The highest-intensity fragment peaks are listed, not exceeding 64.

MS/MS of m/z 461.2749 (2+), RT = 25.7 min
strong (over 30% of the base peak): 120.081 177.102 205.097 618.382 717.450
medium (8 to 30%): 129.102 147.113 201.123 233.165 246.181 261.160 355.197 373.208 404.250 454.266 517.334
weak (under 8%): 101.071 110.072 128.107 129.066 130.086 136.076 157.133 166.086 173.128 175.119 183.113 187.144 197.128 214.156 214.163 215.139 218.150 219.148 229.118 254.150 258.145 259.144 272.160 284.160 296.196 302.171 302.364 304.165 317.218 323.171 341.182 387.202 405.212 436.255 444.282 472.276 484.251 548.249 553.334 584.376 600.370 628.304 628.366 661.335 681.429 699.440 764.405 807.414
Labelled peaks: 147.113 -> y1+ +K, 246.181 -> y2+ +V, 317.218 -> y3+ +A, 404.250 -> y4+ +S, 517.334 -> y5+ +I, 618.382 -> y6+ +T, 717.450 -> y7+ +V, 205.097 -> b2+ +GF, 304.165 -> b3+ +V, 405.212 -> b4+ +T, 129.102 -> y1-H2O+, 130.086 -> y1-NH3+, 600.370 -> y6-H2O+, 699.440 -> y7-H2O+, 387.202 -> b4-H2O+, 177.102 -> a2+, 173.128 -> VT-CO internal, 183.113 -> VT-H2O internal, 187.144 -> TI-CO internal, 197.128 -> TI-H2O internal, 201.123 -> VT internal, 215.139 -> TI internal, 254.150 -> ISA-H2O internal, 258.145 -> SAV internal, 272.160 -> ISA internal, 284.160 -> TIS-H2O internal, 302.171 -> TIS internal, 373.208 -> TISA internal, 120.081 -> imm F
Peptide candidates:
1) GFVTISAVK 99%
Mods: none
Precursor mass error: +2.3 ppm
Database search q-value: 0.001
Protein match: Ribosome-binding factor A (rbfA, Q5ZRV5)
Protein positions: 34-42
Protein's organism: Legionella pneumophila
Neutral mass: 920.535 Da
Order not fixed by the main ion series: G1-F2

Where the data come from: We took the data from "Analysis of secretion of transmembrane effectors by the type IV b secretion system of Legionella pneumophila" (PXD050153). Derived from Legionella pneumophila. Sucrose gradient membrane fractionation into 12 fractions, optional 8 M urea extraction, SDS-PAGE, in-gel trypsin/chymotrypsin digestion; Easy-nLC 1200 reversed phase 57 or 87 min gradient, Q Exactive HF data-dependent HCD. Enzymatic digestion was performed using trypsin. Acquired with HCD fragmentation.